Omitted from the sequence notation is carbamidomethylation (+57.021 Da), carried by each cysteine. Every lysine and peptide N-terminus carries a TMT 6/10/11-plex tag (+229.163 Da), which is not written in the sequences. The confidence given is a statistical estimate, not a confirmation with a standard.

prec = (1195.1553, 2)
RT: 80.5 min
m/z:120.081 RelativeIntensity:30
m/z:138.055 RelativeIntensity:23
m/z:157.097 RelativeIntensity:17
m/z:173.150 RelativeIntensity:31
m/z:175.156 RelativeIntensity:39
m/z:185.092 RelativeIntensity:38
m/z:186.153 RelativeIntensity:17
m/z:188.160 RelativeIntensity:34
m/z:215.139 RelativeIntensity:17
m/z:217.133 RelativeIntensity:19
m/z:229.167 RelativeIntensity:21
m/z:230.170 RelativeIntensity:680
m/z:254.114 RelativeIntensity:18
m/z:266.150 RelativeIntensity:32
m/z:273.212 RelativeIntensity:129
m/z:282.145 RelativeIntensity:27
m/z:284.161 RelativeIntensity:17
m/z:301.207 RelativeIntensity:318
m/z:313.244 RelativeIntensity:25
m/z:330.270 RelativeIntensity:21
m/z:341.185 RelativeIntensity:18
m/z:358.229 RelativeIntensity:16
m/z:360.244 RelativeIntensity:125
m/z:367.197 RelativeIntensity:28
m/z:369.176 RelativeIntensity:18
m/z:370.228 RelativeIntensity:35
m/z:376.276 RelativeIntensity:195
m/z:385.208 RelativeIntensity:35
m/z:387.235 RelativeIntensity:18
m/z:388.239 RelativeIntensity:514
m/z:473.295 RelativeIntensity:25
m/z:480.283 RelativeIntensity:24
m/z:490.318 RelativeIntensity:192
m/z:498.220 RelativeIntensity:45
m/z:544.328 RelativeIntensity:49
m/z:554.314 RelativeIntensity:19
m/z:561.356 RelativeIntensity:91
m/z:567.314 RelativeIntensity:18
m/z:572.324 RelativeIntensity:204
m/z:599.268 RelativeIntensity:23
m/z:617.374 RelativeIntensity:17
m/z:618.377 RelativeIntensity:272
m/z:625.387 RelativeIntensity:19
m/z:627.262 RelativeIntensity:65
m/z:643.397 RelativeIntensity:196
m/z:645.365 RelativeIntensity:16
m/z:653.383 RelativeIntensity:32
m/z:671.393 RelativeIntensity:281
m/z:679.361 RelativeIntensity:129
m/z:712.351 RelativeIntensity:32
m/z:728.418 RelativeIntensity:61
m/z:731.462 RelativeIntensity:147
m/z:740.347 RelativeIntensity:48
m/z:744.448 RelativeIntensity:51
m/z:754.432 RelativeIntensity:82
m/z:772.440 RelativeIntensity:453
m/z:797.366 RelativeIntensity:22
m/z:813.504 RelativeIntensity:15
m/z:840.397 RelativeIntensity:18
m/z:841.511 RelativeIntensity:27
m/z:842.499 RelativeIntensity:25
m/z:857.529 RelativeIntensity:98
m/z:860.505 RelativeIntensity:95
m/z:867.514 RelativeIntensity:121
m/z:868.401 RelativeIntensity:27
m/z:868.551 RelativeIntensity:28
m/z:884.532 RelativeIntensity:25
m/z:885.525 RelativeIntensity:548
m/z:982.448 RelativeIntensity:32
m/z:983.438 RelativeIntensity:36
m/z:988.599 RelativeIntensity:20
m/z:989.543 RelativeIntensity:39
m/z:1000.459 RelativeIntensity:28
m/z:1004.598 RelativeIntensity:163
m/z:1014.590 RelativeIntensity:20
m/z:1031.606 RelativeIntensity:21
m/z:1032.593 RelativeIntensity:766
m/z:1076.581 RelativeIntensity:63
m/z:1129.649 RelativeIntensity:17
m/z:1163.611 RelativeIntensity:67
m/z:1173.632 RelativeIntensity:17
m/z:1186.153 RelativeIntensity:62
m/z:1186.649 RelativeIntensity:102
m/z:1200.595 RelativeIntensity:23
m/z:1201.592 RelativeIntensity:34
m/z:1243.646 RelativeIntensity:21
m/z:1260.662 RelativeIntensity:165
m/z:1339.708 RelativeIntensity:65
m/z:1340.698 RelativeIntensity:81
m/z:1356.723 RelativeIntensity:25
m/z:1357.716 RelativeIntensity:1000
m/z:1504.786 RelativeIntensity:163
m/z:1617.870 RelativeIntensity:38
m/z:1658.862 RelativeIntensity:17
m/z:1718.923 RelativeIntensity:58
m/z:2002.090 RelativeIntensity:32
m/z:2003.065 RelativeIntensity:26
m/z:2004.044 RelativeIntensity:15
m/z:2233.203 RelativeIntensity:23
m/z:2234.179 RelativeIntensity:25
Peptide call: ASPSVTLFPPSSEELGANK
ID confidence: high, 99%
Also possible: none in contention
Elemental formula: C101[13C]8H175N23[15N]2O34
Monoisotopic mass: 2388.2942 Da
Bonds covered: 17 of 18
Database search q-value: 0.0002
Measured neutral mass: 2388.296 Da
Residues whose order the peaks leave open: P3-S4
Identified fragments:
imm. F: 120.081
internal SP-CO: 157.097
internal SP: 185.092
internal TL: 215.139
intact tag: 230.170
internal PSV-H2O: 266.150
a1: 273.212
internal PPS: 282.145
internal PSV: 284.161
b1: 301.207
a2: 360.244
internal PPSS: 369.176
b2-H2O: 370.228
y1: 376.276
internal PSVT: 385.208
b2: 388.239
y2-NH3: 473.295
y2: 490.318
internal PPSSE: 498.220
y3-NH3: 544.328
b4-H2O: 554.314
y3: 561.356
b4: 572.324
y4: 618.377
internal PPSSEE: 627.262
a5: 643.397
internal PSVTLF: 645.365
b5-H2O: 653.383
b5: 671.393
y11(2+): 679.361
y5: 731.462
a6: 744.448
b6-H2O: 754.432
b6: 772.440
y6-H2O: 842.499
a7: 857.529
y6: 860.505
b7-H2O: 867.514
b7: 885.525
y7: 989.543
a8: 1004.598
b8-H2O: 1014.590
b8: 1032.593
y8: 1076.581
b9: 1129.649
y9: 1163.611
precursor-H2O(2+): 1186.153
precursor-NH3(2+): 1186.649
y10-NH3: 1243.646
y10: 1260.662
y11-H2O: 1339.708
y11-NH3: 1340.698
y11: 1357.716
y12: 1504.786
y13: 1617.870
b14: 1658.862
y14: 1718.923

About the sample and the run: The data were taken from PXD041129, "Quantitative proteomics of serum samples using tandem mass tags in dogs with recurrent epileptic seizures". Biological source: Canis lupus. Sample conditions: material: serum. Digestion enzyme: trypsin. The experiment used Q Exactive as its mass spectrometer.